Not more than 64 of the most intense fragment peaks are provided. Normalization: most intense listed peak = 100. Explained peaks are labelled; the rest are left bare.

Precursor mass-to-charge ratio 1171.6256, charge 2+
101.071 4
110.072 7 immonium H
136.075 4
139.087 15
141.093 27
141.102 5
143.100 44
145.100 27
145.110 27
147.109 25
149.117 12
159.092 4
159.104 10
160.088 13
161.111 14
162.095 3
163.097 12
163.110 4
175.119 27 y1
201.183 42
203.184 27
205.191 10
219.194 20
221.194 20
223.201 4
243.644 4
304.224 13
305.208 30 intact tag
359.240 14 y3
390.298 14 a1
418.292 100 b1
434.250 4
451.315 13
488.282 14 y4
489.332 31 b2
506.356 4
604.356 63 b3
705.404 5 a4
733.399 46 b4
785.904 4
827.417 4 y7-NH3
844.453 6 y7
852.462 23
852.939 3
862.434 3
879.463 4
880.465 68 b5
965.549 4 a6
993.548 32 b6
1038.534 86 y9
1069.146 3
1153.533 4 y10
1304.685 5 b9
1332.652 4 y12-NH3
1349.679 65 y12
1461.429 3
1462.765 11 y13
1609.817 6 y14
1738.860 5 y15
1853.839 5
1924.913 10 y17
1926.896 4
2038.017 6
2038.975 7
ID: (+304.21)-LADEFIPVN(+0.98)GHNLEELAR (0.99)
Modifications: an iTRAQ 8-plex tag on the N-terminus and deamidation on N9; Bonds covered: 12 of 17; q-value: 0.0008; Precursor neutral mass: 2341.237 Da; Order not fixed by the main ion series: P7-V8, G10-H11, N12-E14, L16-A17

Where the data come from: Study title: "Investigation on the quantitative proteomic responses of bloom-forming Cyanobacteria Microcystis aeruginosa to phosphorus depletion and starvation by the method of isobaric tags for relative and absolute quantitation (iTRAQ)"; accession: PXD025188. This sample is of Microcystis aeruginosa origin. Experimental condition: strain: FACHB-905; material: cells; medium: BG-11 with varied phosphorus; time: 7 days; mixed conditions: phosphorus 5.4 mg/L (2 replicates), 0.054 mg/L (3 replicates), 0 mg/L (3 replicates); fraction: SCX fraction 10. For digestion, trypsin was used. Precursors were fragmented using HCD; instrument: Q Exactive HF.